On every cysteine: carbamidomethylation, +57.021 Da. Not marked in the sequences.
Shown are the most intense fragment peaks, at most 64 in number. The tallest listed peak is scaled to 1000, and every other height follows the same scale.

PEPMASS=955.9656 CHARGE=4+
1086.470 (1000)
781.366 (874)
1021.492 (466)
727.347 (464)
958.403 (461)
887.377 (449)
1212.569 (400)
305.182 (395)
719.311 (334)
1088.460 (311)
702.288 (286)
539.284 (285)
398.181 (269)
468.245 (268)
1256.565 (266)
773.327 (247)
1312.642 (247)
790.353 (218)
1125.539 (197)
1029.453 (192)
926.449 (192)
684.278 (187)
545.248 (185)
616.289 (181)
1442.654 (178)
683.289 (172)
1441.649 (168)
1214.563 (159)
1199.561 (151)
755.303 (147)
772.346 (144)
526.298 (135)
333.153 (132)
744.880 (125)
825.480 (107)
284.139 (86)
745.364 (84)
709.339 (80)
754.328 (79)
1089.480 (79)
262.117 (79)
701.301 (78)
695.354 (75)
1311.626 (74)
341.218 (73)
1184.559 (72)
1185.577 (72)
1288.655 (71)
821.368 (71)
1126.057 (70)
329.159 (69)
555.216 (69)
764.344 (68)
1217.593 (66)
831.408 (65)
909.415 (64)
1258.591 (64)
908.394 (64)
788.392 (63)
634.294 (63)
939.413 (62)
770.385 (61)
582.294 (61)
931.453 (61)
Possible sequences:
- [+43.0058]-ISSDLDGHPVPKQAFTDVATGSLGQGLGAACGMAYTGK: good, 90%
Modifications: carbamylation on the N-terminus
Chemical formula: C163H258N46O56S2
Source protein: Transketolase (TKT, P29401)
Taxon: Homo sapiens
Measured neutral mass: 3819.833 Da
Order taken from the database: I1-A14, F15-D17, V18-L23, G24-Q25, G32-M33, T36-K38
Peak annotations:
1086.470 (1000) (y11)
781.366 (874) (n/a)
1021.492 (466) (n/a)
727.347 (464) (y7)
958.403 (461) (y9)
887.377 (449) (y8)
1212.569 (400) (n/a)
305.182 (395) (y3)
719.311 (334) (n/a)
1088.460 (311) (n/a)
702.288 (286) (n/a)
539.284 (285) (y5)
398.181 (269) (n/a)
468.245 (268) (y4)
1256.565 (266) (y13)
773.327 (247) (n/a)
1312.642 (247) (n/a)
790.353 (218) (n/a)
1125.539 (197) (b22-NH3++)
1029.453 (192) (y10)
926.449 (192) (b17++)
684.278 (187) (n/a)
545.248 (185) (n/a)
616.289 (181) (n/a)
1442.654 (178) (y15 13C)
683.289 (172) (n/a)
1441.649 (168) (y15)
1214.563 (159) (n/a)
1199.561 (151) (y12)
755.303 (147) (n/a)
772.346 (144) (n/a)
526.298 (135) (n/a)
333.153 (132) (n/a)
744.880 (125) (b14++)
825.480 (107) (n/a)
284.139 (86) (n/a)
745.364 (84) (n/a)
709.339 (80) (y7-H2O)
754.328 (79) (n/a)
1089.480 (79) (n/a)
262.117 (79) (n/a)
701.301 (78) (n/a)
695.354 (75) (n/a)
1311.626 (74) (b26++)
341.218 (73) (n/a)
1184.559 (72) (n/a)
1185.577 (72) (n/a)
1288.655 (71) (n/a)
821.368 (71) (n/a)
1126.057 (70) (n/a)
329.159 (69) (n/a)
555.216 (69) (n/a)
764.344 (68) (n/a)
1217.593 (66) (n/a)
831.408 (65) (n/a)
909.415 (64) (n/a)
1258.591 (64) (n/a)
908.394 (64) (n/a)
788.392 (63) (n/a)
634.294 (63) (n/a)
939.413 (62) (n/a)
770.385 (61) (n/a)
582.294 (61) (n/a)
931.453 (61) (b28+++)

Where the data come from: Source organism: Homo sapiens. Sample conditions: strain: LoVo. Cleavage enzyme: trypsin. The peptide ions were fragmented by HCD.